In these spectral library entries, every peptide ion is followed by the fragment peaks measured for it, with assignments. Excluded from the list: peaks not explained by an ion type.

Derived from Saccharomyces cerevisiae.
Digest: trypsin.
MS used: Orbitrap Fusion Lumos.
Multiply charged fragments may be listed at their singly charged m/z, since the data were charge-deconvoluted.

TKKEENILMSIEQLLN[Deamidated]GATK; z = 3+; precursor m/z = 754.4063
230.151 (17) = b2
244.093 (20) = internal-N[Deamidated]GA
248.162 (11) = y2
314.153 (12) = internal-LMS-H2O
332.163 (13) = internal-LMS
376.221 (38) = y4
478.775 (12) = b8++
491.247 (91) = y5
578.806 (22) = b10-H2O++
586.321 (11) = y6-H2O
604.331 (74) = y6
717.415 (39) = y7
772.902 (13) = b13++
828.448 (23) = y8-NH3
845.475 (30) = y8
974.515 (97) = y9
1087.591 (30) = b9
1157.601 (11) = b10-NH3
1174.627 (100) = b10
1305.676 (39) = y12
Confidence in the match: 99%

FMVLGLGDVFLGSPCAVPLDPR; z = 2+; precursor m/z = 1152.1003
251.122 (6) = a2
255.146 (2) = y2-NH3
272.172 (100) = y2
279.117 (12) = b2
318.182 (1) = internal-FLG
343.162 (1) = internal-GLGD
378.186 (6) = b3
491.269 (1) = b4
548.292 (4) = b5
597.338 (20) = y5
633.379 (2) = a6
661.378 (2) = b6
696.408 (2) = y6
815.409 (1) = b8-H2O
833.424 (2) = b8
932.491 (2) = b9
967.507 (11) = y9
1054.540 (5) = y10
1079.563 (3) = b10
1111.561 (18) = y11
1224.644 (9) = y12
1371.714 (16) = y13
1470.784 (5) = y14
1585.804 (2) = y15
1642.835 (10) = y16
1812.952 (2) = y18
Confidence in the match: 99%